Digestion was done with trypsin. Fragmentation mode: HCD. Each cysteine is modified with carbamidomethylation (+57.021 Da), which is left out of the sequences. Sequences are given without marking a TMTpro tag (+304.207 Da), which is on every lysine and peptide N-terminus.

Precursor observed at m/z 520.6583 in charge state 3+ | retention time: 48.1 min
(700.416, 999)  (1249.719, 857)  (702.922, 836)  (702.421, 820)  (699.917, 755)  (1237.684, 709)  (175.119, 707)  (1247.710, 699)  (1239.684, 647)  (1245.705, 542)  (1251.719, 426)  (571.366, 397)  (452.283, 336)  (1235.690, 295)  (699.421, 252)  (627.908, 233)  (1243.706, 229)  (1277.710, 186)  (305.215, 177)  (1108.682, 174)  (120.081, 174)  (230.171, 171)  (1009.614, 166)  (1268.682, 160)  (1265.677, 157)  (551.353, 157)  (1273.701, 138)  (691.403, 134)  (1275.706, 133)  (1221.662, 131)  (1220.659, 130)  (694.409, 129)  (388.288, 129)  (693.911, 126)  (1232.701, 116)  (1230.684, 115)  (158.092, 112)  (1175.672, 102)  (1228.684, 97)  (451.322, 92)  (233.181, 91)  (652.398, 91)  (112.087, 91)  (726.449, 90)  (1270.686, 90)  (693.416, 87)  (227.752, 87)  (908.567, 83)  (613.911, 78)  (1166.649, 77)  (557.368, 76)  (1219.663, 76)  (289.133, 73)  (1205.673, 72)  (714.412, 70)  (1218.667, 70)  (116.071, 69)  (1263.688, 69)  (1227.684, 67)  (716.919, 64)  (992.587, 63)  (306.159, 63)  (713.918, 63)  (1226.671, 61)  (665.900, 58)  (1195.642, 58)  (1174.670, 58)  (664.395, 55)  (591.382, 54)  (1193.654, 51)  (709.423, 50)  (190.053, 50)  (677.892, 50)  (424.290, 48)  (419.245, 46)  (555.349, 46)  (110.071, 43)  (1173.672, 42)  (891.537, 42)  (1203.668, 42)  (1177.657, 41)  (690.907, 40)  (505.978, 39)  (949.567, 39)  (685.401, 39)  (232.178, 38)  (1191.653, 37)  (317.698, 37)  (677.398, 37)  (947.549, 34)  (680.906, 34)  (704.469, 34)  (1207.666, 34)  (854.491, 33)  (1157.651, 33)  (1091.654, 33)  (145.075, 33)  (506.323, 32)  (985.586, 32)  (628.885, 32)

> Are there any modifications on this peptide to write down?
No.

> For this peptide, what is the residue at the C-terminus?
It is arginine (R).

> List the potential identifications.
FVTGKLMR [0.99]

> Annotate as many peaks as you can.
112.087 = imm. R-NH3 | 120.081 = imm. F | 158.092 = y1-NH3+ | 175.119 = y1+ | 289.133 = y2-NH3+ | 305.215 = cleaved tag | 306.159 = y2+ | 419.245 = y3+ | 424.290 = a1+ | 452.283 = b1+ | 551.353 = b2+ | 571.366 = b5++ | 591.382 = internal TGK | 627.908 = b6++ | 652.398 = b3+ | 691.403 = b4-H2O+ | 709.423 = b4+ | 891.537 = y5-NH3+ | 908.567 = y5+ | 992.587 = y6-NH3+ | 1009.614 = y6+ | 1091.654 = y7-NH3+ | 1108.682 = y7+

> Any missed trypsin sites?
1 skipped, after K5.

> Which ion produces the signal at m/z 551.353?
You are looking at b2+ at m/z 551.353, which corresponds to the first 2 residues (FV), charge 1+.

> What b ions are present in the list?
b1, b2, b3, b4, b5 and b6.

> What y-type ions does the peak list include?
y1, y2, y3, y5, y6 and y7.